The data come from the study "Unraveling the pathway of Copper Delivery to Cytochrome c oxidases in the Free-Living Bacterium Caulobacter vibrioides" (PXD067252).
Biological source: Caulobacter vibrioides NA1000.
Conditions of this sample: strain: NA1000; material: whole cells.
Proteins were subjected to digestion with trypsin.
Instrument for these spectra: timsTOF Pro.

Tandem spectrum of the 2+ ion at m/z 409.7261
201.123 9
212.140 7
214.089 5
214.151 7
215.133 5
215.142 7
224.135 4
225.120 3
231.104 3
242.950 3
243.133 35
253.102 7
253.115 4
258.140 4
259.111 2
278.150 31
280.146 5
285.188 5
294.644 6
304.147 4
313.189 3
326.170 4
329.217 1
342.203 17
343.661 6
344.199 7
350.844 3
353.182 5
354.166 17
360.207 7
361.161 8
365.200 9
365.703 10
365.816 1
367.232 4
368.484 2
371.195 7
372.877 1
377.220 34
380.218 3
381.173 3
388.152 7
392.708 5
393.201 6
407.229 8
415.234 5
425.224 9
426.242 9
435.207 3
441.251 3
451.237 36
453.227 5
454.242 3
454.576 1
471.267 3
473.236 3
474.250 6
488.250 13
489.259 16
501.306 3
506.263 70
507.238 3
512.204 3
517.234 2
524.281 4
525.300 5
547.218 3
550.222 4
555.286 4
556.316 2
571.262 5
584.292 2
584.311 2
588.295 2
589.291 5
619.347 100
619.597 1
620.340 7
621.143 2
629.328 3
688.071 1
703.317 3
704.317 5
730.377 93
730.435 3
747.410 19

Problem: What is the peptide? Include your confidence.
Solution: AQLEVMK
Match probability: 0.99

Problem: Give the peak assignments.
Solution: 619.347 is y5+, 730.377 is y6-NH3+, 506.263 is y4+, 243.133 is internal-LE, 377.220 is y3+, 278.150 is y2+, 747.410 is y6+, 342.203 is internal-LEV, 488.250 is y4-H2O+, 365.200 is y6-H2O++, 285.188 is a3+, 524.281 is b5-NH3+, 313.189 is b3+